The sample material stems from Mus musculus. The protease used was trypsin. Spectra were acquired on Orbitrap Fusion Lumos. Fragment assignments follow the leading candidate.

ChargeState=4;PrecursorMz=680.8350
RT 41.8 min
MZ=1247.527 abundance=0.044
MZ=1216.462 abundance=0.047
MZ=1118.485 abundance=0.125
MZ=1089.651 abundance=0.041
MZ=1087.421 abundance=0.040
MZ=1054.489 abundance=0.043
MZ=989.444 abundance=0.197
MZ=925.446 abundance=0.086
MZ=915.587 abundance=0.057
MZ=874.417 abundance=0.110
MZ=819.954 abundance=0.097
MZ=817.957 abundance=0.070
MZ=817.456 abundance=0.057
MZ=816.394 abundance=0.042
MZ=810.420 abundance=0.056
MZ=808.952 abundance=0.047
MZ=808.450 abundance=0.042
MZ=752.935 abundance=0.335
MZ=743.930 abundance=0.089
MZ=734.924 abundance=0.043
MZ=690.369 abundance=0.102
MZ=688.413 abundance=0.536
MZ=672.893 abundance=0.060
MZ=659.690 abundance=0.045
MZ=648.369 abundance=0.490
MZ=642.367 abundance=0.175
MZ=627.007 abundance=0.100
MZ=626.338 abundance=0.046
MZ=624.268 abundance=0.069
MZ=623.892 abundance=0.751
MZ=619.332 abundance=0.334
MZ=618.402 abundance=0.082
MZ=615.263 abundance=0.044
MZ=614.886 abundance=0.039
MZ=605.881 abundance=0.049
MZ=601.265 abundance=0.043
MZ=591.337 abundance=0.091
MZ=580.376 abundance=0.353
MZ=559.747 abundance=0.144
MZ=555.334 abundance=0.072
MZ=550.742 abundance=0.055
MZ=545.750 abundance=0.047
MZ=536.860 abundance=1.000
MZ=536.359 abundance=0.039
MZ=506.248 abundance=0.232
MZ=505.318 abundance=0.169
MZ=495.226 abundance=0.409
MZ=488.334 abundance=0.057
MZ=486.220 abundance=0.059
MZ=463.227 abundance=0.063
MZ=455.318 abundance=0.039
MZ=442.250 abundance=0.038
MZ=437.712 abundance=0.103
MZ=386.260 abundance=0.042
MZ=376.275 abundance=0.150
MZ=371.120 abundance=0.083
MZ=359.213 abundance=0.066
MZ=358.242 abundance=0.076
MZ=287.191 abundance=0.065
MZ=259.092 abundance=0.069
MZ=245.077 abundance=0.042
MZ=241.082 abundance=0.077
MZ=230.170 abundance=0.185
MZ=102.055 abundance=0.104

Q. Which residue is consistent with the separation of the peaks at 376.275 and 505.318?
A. The gap equals 129.043 and corresponds to glutamate (E), which has a residue mass of 129.043.

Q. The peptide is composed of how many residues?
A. Residues: 17.

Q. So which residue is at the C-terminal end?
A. Lysine [K].

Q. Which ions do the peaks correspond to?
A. 376.275 (y1) | 505.318 (y2) | 618.402 (y3) | 488.334 (y4^2+) | 536.860 (y5^2+) | 358.242 (y5^3+) | 580.376 (y6^2+) | 623.892 (y7^2+) | 688.413 (y8^2+) | 752.935 (y9^2+) | 817.456 (y10^2+) | 359.213 (b1) | 506.248 (b2) | 619.332 (b3) | 690.369 (b4) | 1087.421 (b7) | 1216.462 (b8) | 614.886 (y7-H2O^2+) | 743.930 (y9-H2O^2+) | 808.450 (y10-H2O^2+) | 442.250 (b2-CH4SO) | 555.334 (b3-CH4SO) | 874.417 (b6-H3PO4) | 989.444 (b7-H3PO4) | 1118.485 (b8-H3PO4) | 1247.527 (b9-H3PO4) | 591.337 (a3) | 241.082 (int(EE-H2O)) | 245.077 (int(DE)) | 259.092 (int(EE)) | 455.318 (int(PK(+229.16))) | 102.055 (immonium E) | 230.170 (cleaved tag) | 808.952 (y10-H2O^2+ iso1) | 817.957 (y10^2+ iso1)

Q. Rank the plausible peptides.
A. (+229.16)-EM(+15.99)LAS(+79.97)DDEEESSPK(+229.16)IEK(+229.16)
Confidence: 99%

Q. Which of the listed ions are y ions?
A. y1, y2, y3, y4, y5, y6, y7, y8, y9 and y10.

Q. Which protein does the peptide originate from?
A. Nexilin (Nexn, Q7TPW1), residues 12 to 28.